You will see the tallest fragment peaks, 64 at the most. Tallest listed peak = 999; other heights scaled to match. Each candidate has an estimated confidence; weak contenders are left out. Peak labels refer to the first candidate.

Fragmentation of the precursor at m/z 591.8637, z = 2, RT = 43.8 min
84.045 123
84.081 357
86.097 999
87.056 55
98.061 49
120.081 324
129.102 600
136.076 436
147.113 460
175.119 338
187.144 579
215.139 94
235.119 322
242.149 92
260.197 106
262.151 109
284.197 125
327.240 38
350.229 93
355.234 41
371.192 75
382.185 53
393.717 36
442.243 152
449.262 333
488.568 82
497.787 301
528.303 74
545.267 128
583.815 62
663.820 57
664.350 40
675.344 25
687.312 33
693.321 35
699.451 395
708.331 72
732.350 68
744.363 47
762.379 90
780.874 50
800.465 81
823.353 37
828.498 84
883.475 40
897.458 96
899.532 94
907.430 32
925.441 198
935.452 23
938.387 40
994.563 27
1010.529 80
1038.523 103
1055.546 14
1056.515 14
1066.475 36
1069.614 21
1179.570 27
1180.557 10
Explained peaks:
immonium L/I: 86.097
y1-H2O: 129.102
y1: 147.113
y6: 699.451
immonium K-NH3: 84.081
b3: 284.197
immonium E-H2O: 84.045
y8: 899.532
y6++: 350.229
internal-GLA: 242.149
y7: 828.498
internal-GLAE: 371.192
b4: 355.234
a4: 327.240
First choice: LGLAEPSVLRK - 90%
PTMs: none; Chemical formula: C53H95N15O15; Calculated mass: 1181.7132 Da; Mass error: -0.3 ppm; Intensity explained: 42%; Protein: Origin recognition complex subunit 6 (Orc6, Q9WUJ8); Residues: 13-23; Taxon: Mus musculus; Observed mass: 1181.713 Da

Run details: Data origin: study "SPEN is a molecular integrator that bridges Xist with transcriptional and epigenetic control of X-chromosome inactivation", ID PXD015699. Sample origin: Mus musculus. Sample details: material: nuclear extract; extract: GFP-trap immunoprecipitate. The digestion used trypsin. Fragmentation: HCD; instrument: Q Exactive HF-X.